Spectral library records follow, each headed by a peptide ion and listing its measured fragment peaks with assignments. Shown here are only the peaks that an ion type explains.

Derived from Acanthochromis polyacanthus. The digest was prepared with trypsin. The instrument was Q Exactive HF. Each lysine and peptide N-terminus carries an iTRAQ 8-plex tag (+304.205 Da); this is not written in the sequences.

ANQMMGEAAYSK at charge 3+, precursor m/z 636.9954
101.072; 5% <Q immonium>
102.056; 23% <E immonium>
104.053; 73% <M immonium>
136.076; 100% <Y immonium>
258.108; 18% <internal GEA>
305.210; 41% <cleaved tag>
318.112; 18% <internal MGE>
348.255; 6% <a_1>
376.247; 52% <b_1>
451.316; 85% <y_1>
490.290; 21% <b_2>
520.339; 3% <y_2-18>
538.348; 96% <y_2>
618.349; 88% <b_3>
701.409; 43% <y_3>
721.396; 12% <a_4>
732.360; 5% <b_4-17>
749.389; 78% <b_4>
772.449; 20% <y_4>
843.489; 13% <y_5>
880.431; 33% <b_5>
937.449; 23% <b_6>
1029.559; 5% <y_7>
1066.494; 23% <b_7>
1137.525; 11% <b_8>
1208.572; 9% <b_9>
Confidence in the match: 0.99

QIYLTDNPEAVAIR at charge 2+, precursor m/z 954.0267
112.087; 4% <R-17 immonium>
136.075; 4% <Y immonium>
158.092; 6% <y_1-17>
175.119; 67% <y_1>
227.102; 5% <internal PE>
288.202; 8% <y_2>
298.140; 5% <internal PEA>
305.210; 27% <cleaved tag>
342.215; 4% <y_3-17>
359.239; 8% <y_3>
405.276; 18% <a_1>
433.268; 100% <b_1>
458.308; 4% <y_4>
518.357; 11% <a_2>
529.345; 20% <y_5>
546.352; 30% <b_2>
709.417; 18% <b_3>
755.442; 15% <y_7>
822.507; 9% <b_4>
852.457; 6% <y_8-17>
869.483; 48% <y_8>
945.507; 9% <precursor-17^2>
984.514; 8% <y_9>
1038.583; 9% <b_6>
1085.559; 18% <y_10>
1152.623; 7% <b_7>
1198.643; 16% <y_11>
1361.704; 32% <y_12>
1474.788; 22% <y_13>
1602.833; 34% <b_12-17>
Confidence in the match: 0.99

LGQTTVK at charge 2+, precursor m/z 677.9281
101.071; 3% <Q immonium>
305.210; 50% <cleaved tag>
390.299; 20% <a_1>
418.295; 100% <b_1>
451.316; 80% <y_1>
475.317; 22% <b_2>
550.385; 14% <y_2>
575.381; 11% <a_3>
603.374; 29% <b_3>
651.430; 16% <y_3>
686.420; 3% <b_4-18>
704.427; 12% <b_4>
752.477; 16% <y_4>
787.452; 11% <b_5-18>
805.470; 15% <b_5>
887.523; 4% <b_6-17>
904.542; 22% <b_6>
937.561; 43% <y_6>
Confidence in the match: 0.99

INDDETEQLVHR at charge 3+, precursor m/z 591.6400
101.071; 21% <Q immonium>
102.055; 35% <E immonium>
110.072; 100% <H immonium>
112.087; 11% <R-17 immonium>
148.078; 4% <y_2-17^2>
158.093; 6% <y_1-17>
175.119; 73% <y_1>
295.153; 6% <y_2-17>
305.210; 67% <cleaved tag>
312.177; 28% <y_2>
345.105; 5% <internal NDD>
390.300; 10% <a_1>
411.246; 27% <y_3>
418.293; 60% <b_1>
524.330; 24% <y_4>
532.336; 15% <b_2>
647.365; 13% <b_3>
652.389; 26% <y_5>
762.391; 28% <b_4>
781.427; 17% <y_6>
882.480; 5% <y_7>
891.436; 12% <b_5>
Confidence in the match: 0.99

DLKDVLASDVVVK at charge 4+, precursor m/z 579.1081
256.093; 2% <internal ASD-18>
274.102; 3% <internal ASD>
302.132; 2% <internal SDV>
305.210; 18% <cleaved tag>
420.237; 18% <b_1>
451.316; 100% <y_1>
533.318; 2% <b_2>
540.829; 11% <b_4^2>
550.384; 62% <y_2>
590.361; 8% <b_5^2>
646.903; 2% <b_6^2>
649.453; 18% <y_3>
661.413; 2% <internal LKD>
682.420; 2% <b_7^2>
783.453; 18% <b_9^2>
832.979; 2% <b_10^2>
Confidence in the match: 0.99